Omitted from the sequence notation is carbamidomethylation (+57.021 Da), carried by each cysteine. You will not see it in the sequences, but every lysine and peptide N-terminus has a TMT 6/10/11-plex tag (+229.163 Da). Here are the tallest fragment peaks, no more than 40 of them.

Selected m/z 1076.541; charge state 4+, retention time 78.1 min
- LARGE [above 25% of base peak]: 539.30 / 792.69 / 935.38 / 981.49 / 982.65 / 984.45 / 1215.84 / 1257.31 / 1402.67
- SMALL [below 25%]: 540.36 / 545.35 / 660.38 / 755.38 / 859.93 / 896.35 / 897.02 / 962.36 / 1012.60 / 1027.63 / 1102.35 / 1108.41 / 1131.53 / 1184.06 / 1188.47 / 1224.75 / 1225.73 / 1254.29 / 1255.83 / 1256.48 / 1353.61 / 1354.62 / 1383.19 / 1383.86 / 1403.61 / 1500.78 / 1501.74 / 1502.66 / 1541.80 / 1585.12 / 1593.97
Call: SIDDTSNFDEFPESDILKPTVTTSSHPETDYK
Posterior probability: 90%
Next best: none in contention
Formula: C181[13C]12H295N40[15N]3O67
Bonds covered: 12 of 31
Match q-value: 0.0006
Taxon: Mus musculus
Precursor neutral mass: 4302.135 Da
Residues the ladder does not order: S1-D3, T5-N7, F8-E10, P12-E13, S14-D15, L17-K18, P19-H26, P27-E28, T29-D30, Y31-K32
Interpreted peaks:
y2 539.30
y2 M+1 540.36
b3 545.35
b4 660.38
y4 755.38
y17+++ 792.69
y19+++ 859.93
y21+++ 935.38
b7 962.36
y6 981.49
y6 M+1 982.65
y22+++ 984.45
b16-H2O++ 1012.60
b26+++ 1108.41
y16++ 1131.53
y17++ 1188.47
b30+++ 1255.83
b18++ 1256.48
b10 1353.61
b10 M+1 1354.62
y21++ 1402.67
b11 1500.78
b11 M+1 1501.74

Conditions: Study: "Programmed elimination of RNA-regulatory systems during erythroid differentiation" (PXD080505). Organisms in this study: Homo sapiens and Mus musculus. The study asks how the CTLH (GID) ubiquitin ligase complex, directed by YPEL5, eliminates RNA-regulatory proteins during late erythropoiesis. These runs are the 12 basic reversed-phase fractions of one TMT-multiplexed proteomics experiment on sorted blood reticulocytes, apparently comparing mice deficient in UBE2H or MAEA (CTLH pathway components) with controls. Sample conditions: material: sorted blood reticulocytes; method: TMT multiplexed, SPS-MS3 with FAIMS; fraction: BPRP fraction 10. The proteins underwent trypsin digestion. These are CID spectra. Low-resolution MS/MS; allow 0.5 m/z on fragment masses.